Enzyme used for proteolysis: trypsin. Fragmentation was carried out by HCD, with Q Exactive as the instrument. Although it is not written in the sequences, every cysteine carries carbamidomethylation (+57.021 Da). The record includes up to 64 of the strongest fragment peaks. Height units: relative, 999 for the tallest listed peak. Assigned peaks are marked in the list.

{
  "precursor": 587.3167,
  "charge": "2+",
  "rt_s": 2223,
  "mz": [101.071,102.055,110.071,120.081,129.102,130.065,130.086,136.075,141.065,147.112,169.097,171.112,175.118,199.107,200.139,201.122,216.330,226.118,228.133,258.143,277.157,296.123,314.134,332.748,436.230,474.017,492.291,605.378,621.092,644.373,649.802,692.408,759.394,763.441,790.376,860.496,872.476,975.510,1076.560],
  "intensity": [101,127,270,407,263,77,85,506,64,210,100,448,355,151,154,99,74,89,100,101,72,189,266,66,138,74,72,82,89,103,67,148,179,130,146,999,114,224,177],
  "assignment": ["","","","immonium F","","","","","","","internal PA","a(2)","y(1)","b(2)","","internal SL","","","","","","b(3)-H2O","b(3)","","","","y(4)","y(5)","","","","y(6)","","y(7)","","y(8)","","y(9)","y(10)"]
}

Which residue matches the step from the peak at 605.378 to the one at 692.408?
Spacing 87.030 -> serine (S), residue mass 87.032.

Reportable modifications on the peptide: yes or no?
No reportable modification.

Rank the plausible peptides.
  PTDPASLAVFR: 0.99